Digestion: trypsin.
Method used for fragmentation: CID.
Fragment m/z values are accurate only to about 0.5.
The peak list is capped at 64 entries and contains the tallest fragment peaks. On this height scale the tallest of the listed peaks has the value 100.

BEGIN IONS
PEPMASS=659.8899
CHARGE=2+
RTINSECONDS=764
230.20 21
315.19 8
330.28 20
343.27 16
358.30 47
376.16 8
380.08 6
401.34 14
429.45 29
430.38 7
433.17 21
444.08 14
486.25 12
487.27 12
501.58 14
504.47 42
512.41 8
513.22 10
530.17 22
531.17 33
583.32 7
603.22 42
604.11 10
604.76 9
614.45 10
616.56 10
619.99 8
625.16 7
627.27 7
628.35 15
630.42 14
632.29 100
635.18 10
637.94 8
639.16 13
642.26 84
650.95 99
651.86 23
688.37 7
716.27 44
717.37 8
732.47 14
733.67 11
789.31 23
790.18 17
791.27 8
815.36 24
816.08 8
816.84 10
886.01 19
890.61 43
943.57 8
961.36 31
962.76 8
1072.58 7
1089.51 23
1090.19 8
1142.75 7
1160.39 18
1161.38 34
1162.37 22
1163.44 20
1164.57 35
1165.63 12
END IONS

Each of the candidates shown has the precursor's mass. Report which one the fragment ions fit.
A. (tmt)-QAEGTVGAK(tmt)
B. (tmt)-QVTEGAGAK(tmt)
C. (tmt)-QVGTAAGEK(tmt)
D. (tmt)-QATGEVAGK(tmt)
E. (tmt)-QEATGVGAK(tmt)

D, sequence (tmt)-QATGEVAGK(tmt). The number of matched b and y ions is 10 for A, 7 for B, 4 for C, 15 for D and 10 for E.

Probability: 0.99
What each peak is: 376.16 [y(1)], 433.17 [y(2)], 504.47 [y(3)], 603.22 [y(4)], 732.47 [y(5)], 789.31 [y(6)], 890.61 [y(7)], 961.36 [y(8)], 530.17 [b(3)], 716.27 [b(5)], 815.36 [b(6)], 486.25 [y(3)-H2O], 513.22 [b(3)-NH3], 330.28 [a(1)], 401.34 [a(2)], 688.37 [a(5)], 358.30 [b(1) or y(1)-H2O], 650.95 [prec-H2O++], 604.11 [y(4) 13C], 717.37 [b(5) 13C]